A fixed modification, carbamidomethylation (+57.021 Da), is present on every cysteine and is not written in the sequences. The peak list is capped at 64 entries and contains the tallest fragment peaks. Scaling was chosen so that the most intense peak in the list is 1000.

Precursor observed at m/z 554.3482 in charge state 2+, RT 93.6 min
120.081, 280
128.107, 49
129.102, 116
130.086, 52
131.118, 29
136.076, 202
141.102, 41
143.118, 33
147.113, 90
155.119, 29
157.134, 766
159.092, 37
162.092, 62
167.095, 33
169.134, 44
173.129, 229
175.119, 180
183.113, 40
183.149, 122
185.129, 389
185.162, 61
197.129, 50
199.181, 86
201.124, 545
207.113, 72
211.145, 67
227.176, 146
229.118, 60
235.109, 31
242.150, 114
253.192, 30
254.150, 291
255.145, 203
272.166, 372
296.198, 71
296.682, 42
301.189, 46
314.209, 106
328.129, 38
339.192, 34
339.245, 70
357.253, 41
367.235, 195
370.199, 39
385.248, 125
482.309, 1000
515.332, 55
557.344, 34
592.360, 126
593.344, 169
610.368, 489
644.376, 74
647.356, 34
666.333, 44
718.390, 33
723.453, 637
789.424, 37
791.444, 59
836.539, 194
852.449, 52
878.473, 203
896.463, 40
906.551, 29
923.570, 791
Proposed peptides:
* ALSLLQPIPR [very high]
Elemental formula: C51H90N14O13 | Theoretical neutral mass: 1106.6812 Da | Error: +0.6 ppm | Backbone bonds with an ion: 5 of 9 | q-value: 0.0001 | Precursor neutral mass: 1106.682 Da | Order not shown by the fragments: A1-L2, S3-L4, P7-P9
Peak assignments: 157.134: a2, 173.129: int. LS-CO, 175.119: y1, 183.113: int. LS-H2O, 183.149: int. PI-CO, 185.129: b2, 199.181: int. LL-CO, 201.124: int. LS, 211.145: int. PI, 227.176: int. LL, 242.150: int. LQ, 254.150: b3-H2O, 255.145: y2-NH3, 296.198: int. LSL-H2O, 314.209: int. LSL, 357.253: a4, 367.235: b4-H2O, 385.248: b4, 482.309: y4, 593.344: y5-NH3, 610.368: y5, 906.551: y8-NH3, 923.570: y8

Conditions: Species: Bombyx mori. The sample: material: whole animal; time: egg, freshly laid (white); stage: egg. Enzymatic digestion was performed using trypsin. The instrument in this experiment was Orbitrap Exploris 480; ions were fragmented by HCD.